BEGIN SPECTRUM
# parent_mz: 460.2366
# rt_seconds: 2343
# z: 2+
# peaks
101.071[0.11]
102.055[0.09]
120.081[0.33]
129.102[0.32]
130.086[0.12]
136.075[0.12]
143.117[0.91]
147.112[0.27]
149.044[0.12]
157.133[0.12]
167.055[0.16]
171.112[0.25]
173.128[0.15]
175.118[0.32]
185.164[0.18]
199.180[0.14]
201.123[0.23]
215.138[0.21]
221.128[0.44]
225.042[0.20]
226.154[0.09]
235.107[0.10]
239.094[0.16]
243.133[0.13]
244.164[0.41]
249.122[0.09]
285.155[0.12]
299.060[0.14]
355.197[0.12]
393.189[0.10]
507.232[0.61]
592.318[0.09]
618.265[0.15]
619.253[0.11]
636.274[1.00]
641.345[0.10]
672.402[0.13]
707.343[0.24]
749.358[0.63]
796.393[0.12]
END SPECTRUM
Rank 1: GLIENMSR
Match confidence: very high
Modifications: none; Molecular formula: C37H66N12O13S; Theoretical neutral mass: 918.4593 Da; Precursor error: -0.7 ppm; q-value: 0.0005; Organism: Drosophila melanogaster; Stretches of unproven order: G1-L2, M6-S7
Peak annotations:
mz,ion
175.118,y1
393.189,y3
507.232,y4
636.274,y5
749.358,y6
171.112,b2
618.265,y5-H2O
619.253,y5-NH3
143.117,a2
215.138,internal-IE-CO
243.133,internal-IE
102.055,E immonium

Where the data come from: Organism of origin: Drosophila melanogaster. Protease used: trypsin. The fragmentation method was HCD, and the measurements were made on Q Exactive.